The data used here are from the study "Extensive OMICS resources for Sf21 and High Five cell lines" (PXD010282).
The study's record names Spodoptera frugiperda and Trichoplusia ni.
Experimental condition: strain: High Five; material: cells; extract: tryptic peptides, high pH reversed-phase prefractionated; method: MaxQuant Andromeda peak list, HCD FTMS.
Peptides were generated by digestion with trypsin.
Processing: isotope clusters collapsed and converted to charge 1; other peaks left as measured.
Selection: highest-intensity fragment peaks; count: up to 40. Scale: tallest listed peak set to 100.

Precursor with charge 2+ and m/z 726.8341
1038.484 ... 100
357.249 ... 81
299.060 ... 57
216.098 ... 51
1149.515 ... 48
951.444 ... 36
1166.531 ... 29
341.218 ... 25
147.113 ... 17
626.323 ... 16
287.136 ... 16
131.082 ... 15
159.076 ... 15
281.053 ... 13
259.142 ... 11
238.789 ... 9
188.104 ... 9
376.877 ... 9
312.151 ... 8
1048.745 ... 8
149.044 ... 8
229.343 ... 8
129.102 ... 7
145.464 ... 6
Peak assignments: {"y9": 1038.484, "y3": 357.249, "b3": 216.098, "y10-NH3": 1149.515, "y8": 951.444, "y10": 1166.531, "y1": 147.113, "b4": 287.136, "a2": 131.082, "b2": 159.076, "a4": 259.142, "a3": 188.104, "y1-H2O": 129.102}
Call: SAGAQSNDSYDPLK (confidence 0.99)
Elemental formula: C60H93N17O25; Bonds covered: 7 of 13; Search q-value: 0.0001; Protein match: WD repeat-containing protein 20 isoform X1 (LOC113492463, A0A7E5VBP8)